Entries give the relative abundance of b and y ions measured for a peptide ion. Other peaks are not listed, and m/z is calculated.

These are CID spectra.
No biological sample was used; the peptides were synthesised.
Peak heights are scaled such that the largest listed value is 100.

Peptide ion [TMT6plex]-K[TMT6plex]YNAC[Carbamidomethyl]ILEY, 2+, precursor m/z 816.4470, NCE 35
(468.289,3) b4++
(548.305,39) b5++
(587.428,3) b1+
(604.847,46) b6++
(661.389,60) b7++
(725.910,100) b8++
(750.491,1) b2+
(864.534,2) b3+
(935.571,3) b4+
(1095.602,3) b5+
(1208.686,4) b6+
(1321.770,2) b7+

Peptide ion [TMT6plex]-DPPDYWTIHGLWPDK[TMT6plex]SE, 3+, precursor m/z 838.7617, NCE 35
(345.197,20) b1+
(402.719,2) y5++
(495.758,2) y6++
(592.350,26) y3+
(649.341,24) y9++
(654.330,25) b4+
(677.835,28) b9++
(705.883,8) y10++
(706.346,87) b10++
(707.377,14) y4+
(756.406,6) y11++
(762.888,63) b11++
(804.430,100) y5+
(817.393,16) b5+
(849.446,1) y12++
(855.927,23) b12++
(904.454,3) b13++
(930.978,18) y13++
(961.967,14) b14++
(988.491,1) y14++
(990.509,49) y6+
(1003.472,6) b6+
(1037.018,1) y15++
(1085.544,42) y16++
(1103.593,14) y7+
(1104.520,16) b7+
(1160.615,42) y8+
(1217.604,28) b8+
(1297.674,10) y9+
(1354.663,2) b9+
(1410.758,1) y10+

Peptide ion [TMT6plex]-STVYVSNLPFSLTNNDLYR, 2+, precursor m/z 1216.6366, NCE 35
(418.250,11) b2+
(451.266,15) y3+
(517.318,27) b3+
(566.293,3) y4+
(680.382,46) b4+
(779.450,38) b5+
(794.379,5) y6+
(866.482,15) b6+
(895.427,17) y7+
(958.481,1) y16++
(980.525,37) b7+
(1008.511,7) y8+
(1093.609,80) b8+
(1095.543,20) y9+
(1190.662,4) b9+
(1242.611,4) y10+
(1337.730,9) b10+
(1339.664,100) y11+
(1424.762,5) b11+
(1452.748,16) y12+
(1537.846,3) b12+
(1566.791,12) y13+
(1638.894,5) b13+
(1653.823,47) y14+
(1752.891,16) y15+
(1866.980,2) b15+
(1915.955,19) y16+
(1982.007,11) b16+